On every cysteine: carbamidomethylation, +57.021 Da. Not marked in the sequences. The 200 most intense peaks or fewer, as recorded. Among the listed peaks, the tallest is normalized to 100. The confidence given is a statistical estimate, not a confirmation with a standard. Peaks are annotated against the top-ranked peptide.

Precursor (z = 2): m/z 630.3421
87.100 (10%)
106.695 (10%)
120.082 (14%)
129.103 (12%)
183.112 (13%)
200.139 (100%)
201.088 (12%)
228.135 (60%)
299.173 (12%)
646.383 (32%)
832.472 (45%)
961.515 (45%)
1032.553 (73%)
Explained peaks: 200.139 (a2), 201.088 (internal AE), 228.135 (b2), 299.173 (b3), 832.472 (y7), 961.515 (y8), 1032.553 (y9)
Peptide call: NLAEWASTIVR [90%]
Chemical formula: C56H90N16O17; Theoretical neutral mass: 1258.6670 Da; Share of listed intensity explained: 79%; Bonds covered: 3 of 10; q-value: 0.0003; Observed mass: 1258.670 Da; Residues whose order the peaks leave open: N1-L2, W5-R11

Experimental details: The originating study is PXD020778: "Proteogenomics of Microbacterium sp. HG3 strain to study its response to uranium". Organism(s): Microbacterium sp. Conditions of this sample: strain: HG3. Digest: trypsin. Instrument for these spectra: Q Exactive HF.